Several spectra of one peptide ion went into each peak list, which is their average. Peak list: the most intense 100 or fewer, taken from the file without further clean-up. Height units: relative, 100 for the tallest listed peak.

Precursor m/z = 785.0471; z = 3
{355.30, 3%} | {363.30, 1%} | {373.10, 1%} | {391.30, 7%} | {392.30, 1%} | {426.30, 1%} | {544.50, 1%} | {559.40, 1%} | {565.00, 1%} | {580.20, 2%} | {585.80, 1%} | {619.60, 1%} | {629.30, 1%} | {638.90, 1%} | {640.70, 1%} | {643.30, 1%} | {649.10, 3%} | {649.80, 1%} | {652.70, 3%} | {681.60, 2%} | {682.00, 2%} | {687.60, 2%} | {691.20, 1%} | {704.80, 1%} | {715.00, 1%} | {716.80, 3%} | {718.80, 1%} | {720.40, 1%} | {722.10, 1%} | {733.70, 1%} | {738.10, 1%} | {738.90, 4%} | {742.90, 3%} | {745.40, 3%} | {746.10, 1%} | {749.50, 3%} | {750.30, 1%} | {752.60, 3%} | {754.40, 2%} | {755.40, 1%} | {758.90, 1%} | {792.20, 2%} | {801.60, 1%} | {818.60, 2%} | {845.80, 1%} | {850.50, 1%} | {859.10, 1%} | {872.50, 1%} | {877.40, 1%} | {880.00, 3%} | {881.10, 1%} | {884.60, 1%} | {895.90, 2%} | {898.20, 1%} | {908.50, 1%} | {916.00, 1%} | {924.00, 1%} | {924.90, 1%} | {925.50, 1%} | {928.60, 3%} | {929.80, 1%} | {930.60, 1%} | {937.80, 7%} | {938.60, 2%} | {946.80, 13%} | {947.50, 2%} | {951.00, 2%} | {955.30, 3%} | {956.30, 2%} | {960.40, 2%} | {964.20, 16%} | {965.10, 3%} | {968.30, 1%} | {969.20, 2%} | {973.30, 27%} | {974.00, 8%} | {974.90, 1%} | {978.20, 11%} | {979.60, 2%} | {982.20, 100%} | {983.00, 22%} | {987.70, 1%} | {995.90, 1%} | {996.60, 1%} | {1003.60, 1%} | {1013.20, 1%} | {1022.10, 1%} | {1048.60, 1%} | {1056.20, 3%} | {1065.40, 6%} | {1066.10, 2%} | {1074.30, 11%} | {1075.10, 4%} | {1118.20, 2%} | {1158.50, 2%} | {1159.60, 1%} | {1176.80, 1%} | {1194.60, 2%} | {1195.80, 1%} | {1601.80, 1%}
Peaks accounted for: 391.30 y4, 580.20 b12 2+, 895.90 b19 2+, 946.80 b20 2+ +T, 982.20 b21 2+ +A, 1074.30 b23 2+ +PS, 978.20 y11-H2O, 749.50 b16-H2O 2+, 973.30 b21-H2O 2+, 392.30 y4 iso1
Assignment: FGASPVGTAQSRPTASSSTTAPSST - confident, 99%
Modifications: none
Molecular formula: C97H157N29O39
Intensity explained: 49%
Bond coverage: 5 of 24
From protein: Tetra-spanning protein 1 (tts1, Q9Y7Z5)
Residues the ladder does not order: F1-R12, P13-T19, P22-S23, S24-T25

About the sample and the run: The specimen is from Schizosaccharomyces pombe. Peptide fragmentation: CID. Low-resolution MS/MS; allow 0.5 m/z on fragment masses.